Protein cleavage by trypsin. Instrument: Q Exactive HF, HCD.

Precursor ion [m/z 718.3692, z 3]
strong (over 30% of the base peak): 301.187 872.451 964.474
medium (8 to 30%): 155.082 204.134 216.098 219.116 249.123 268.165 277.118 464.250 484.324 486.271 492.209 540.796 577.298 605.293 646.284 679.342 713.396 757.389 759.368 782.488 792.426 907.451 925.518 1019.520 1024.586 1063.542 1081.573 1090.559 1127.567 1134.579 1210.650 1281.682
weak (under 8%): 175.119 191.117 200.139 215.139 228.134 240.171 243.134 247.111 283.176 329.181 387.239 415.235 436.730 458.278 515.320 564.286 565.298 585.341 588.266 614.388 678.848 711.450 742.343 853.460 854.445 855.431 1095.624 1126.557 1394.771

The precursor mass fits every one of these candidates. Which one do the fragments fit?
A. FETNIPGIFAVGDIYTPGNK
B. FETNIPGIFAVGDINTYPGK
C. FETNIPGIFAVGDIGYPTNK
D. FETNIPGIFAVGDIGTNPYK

Pick B, FETNIPGIFAVGDINTYPGK. Compare the matched b and y ions: 14 for A, 17 for B, 13 for C and 13 for D.

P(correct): 0.99
Labelled peaks: {"y2 +GK": 204.134, "y3 +P": 301.187, "y4 +Y": 464.250, "y5 +T": 565.298, "y6 +N": 679.342, "y7 +I": 792.426, "y8 +D": 907.451, "y9 +G": 964.474, "y10 +V": 1063.542, "y11 +A": 1134.579, "b2 +FE": 277.118, "b4 +TN": 492.209, "b5 +I": 605.293, "b7 +PG": 759.368, "b8 +I": 872.451, "b9 +F": 1019.520, "b10 +A": 1090.559, "y3-H2O": 283.176, "b5-NH3": 588.266, "b7-NH3": 742.343, "b8-H2O": 854.445, "b8-NH3": 855.431, "a2": 249.123, "a5": 577.298, "internal PG": 155.082, "internal NI-CO": 200.139, "internal TN": 216.098, "internal NI": 228.134, "internal IPG": 268.165, "internal TNI": 329.181, "internal PGIF": 415.235, "internal PGIFA": 486.271, "internal PGIFAV": 585.341}